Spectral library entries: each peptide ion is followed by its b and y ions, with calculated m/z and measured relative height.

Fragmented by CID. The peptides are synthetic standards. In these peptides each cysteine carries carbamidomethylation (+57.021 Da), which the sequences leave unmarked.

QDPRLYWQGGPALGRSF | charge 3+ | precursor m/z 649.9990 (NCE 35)
* 244.093;4 <b2>
* 253.118;2 <y2>
* 374.211;29 <y7(2+)>
* 402.722;7 <y8(2+)>
* 409.219;3 <y3>
* 431.233;3 <y9(2+)>
* 466.241;54 <y4>
* 480.240;6 <b7(2+)>
* 495.262;6 <y10(2+)>
* 544.270;19 <b8(2+)>
* 572.780;5 <b9(2+)>
* 579.325;29 <y5>
* 588.301;14 <y11(2+)>
* 601.291;30 <b10(2+)>
* 610.331;3 <b5>
* 669.833;2 <y12(2+)>
* 685.336;12 <b12(2+)>
* 726.375;2 <y13(2+)>
* 741.878;26 <b13(2+)>
* 747.415;43 <y7>
* 770.389;8 <b14(2+)>
* 773.394;5 <b6>
* 804.436;11 <y8>
* 848.439;6 <b15(2+)>
* 852.952;100 <y15(2+)>
* 861.458;40 <y9>
* 891.955;10 <b16(2+)>
* 910.466;3 <y16(2+)>
* 959.473;6 <b7>
* 989.516;4 <y10>
* 1087.532;5 <b8>
* 1144.553;3 <b9>
* 1175.596;1 <y11>
* 1201.575;8 <b10>

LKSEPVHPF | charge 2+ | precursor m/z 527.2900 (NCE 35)
* 242.186;20 <b2>
* 263.139;20 <y2>
* 329.218;2 <b3>
* 400.198;3 <y3>
* 444.751;5 <b8(2+)>
* 458.261;6 <b4>
* 470.748;16 <y8(2+)>
* 596.319;24 <y5>
* 654.382;3 <b6>
* 725.362;4 <y6>
* 791.441;38 <b7>
* 812.394;100 <y7>
* 888.494;1 <b8>

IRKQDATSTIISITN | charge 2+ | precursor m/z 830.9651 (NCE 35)
* 234.108;2 <y2>
* 270.192;3 <b2>
* 347.193;2 <y3>
* 398.287;3 <b3>
* 434.225;6 <y4>
* 501.272;1 <b9(2+)>
* 526.346;3 <b4>
* 547.309;7 <y5>
* 557.814;9 <b10(2+)>
* 614.356;18 <b11(2+)>
* 641.373;26 <b5>
* 657.872;32 <b12(2+)>
* 660.393;5 <y6>
* 696.372;11 <y13(2+)>
* 712.410;7 <b6>
* 714.414;46 <b13(2+)>
* 761.440;3 <y7>
* 764.938;44 <b14(2+)>
* 774.423;12 <y14(2+)>
* 813.458;100 <b7>
* 900.490;4 <b8>
* 1001.537;12 <b9>
* 1020.557;3 <y10>
* 1114.621;30 <b10>
* 1227.706;42 <b11>
* 1314.738;6 <b12>
* 1391.738;1 <y13>
* 1427.822;7 <b13>

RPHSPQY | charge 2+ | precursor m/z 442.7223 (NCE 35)
* 254.161;38 <b2>
* 288.156;5 <b5(2+)>
* 352.185;33 <b6(2+)>
* 364.672;100 <y6(2+)>
* 391.220;10 <b3>
* 407.193;33 <y3>
* 478.252;29 <b4>
* 494.225;5 <y4>
* 631.283;24 <y5>
* 728.336;5 <y6>

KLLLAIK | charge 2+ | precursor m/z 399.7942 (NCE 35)
* 147.113;18 <y1>
* 242.186;9 <b2>
* 260.197;12 <y2>
* 270.199;1 <b5(2+)>
* 326.741;2 <b6(2+)>
* 331.234;7 <y3>
* 355.270;4 <b3>
* 444.318;11 <y4>
* 468.354;4 <b4>
* 539.392;8 <b5>
* 557.402;65 <y5>
* 652.476;27 <b6>
* 670.486;100 <y6>

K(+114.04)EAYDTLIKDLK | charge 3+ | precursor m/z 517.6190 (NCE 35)
* 260.197;24 <y2>
* 372.188;2 <b2>
* 415.771;6 <y7(2+)>
* 443.225;1 <b3>
* 503.319;2 <y4>
* 590.335;4 <y10(2+)>
* 616.403;3 <y5>
* 646.330;100 <b10(2+)>
* 654.856;1 <y11(2+)>
* 702.872;2 <b11(2+)>
* 721.315;4 <b5>
* 822.363;1 <b6>
* 935.447;1 <b7>
* 1048.531;2 <b8>

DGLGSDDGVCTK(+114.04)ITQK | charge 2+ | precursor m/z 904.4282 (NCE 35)
* 275.171;2 <y2>
* 286.140;1 <b3>
* 343.161;3 <b4>
* 376.219;35 <y3>
* 430.193;3 <b5>
* 489.303;23 <y4>
* 545.220;8 <b6>
* 546.298;1 <y8(2+)>
* 574.808;7 <y9(2+)>
* 632.322;6 <y10(2+)>
* 660.247;16 <b7>
* 689.835;4 <y11(2+)>
* 716.822;2 <b13(2+)>
* 717.269;4 <b8>
* 731.441;22 <y5>
* 733.351;15 <y12(2+)>
* 761.862;54 <y13(2+)>
* 767.346;3 <b14(2+)>
* 816.337;23 <b9>
* 818.404;24 <y14(2+)>
* 831.375;5 <b15(2+)>
* 832.489;31 <y6>
* 846.915;65 <y15(2+)>
* 976.368;8 <b10>
* 992.519;100 <y7>
* 1077.415;5 <b11>
* 1091.588;12 <y8>
* 1148.609;65 <y9>
* 1263.636;33 <y10>
* 1319.553;13 <b12>
* 1378.663;16 <y11>
* 1432.637;29 <b13>
* 1465.695;6 <y12>
* 1522.717;7 <y13>
* 1533.685;6 <b14>
* 1661.744;4 <b15>

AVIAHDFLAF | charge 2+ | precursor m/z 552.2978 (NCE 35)
* 166.086;27 <y1>
* 171.113;2 <b2>
* 237.123;39 <y2>
* 284.197;1 <b3>
* 350.207;5 <y3>
* 377.698;1 <b7(2+)>
* 434.240;12 <b8(2+)>
* 467.245;12 <y8(2+)>
* 469.758;61 <b9(2+)>
* 492.293;2 <b5>
* 497.276;2 <y4>
* 607.320;2 <b6>
* 749.362;2 <y6>
* 754.388;13 <b7>
* 820.399;4 <y7>
* 867.472;77 <b8>
* 933.483;11 <y8>
* 938.509;100 <b9>

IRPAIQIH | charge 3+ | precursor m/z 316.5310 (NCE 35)
* 156.077;6 <y1>
* 199.113;15 <y3(2+)>
* 219.645;10 <b4(2+)>
* 255.655;21 <y4(2+)>
* 269.161;25 <y2>
* 270.192;16 <b2>
* 276.187;78 <b5(2+)>
* 339.700;23 <y6(2+)>
* 340.216;54 <b6(2+)>
* 397.219;100 <y3>
* 417.751;32 <y7(2+)>
* 438.282;86 <b4>
* 510.303;9 <y4>
* 551.366;12 <b5>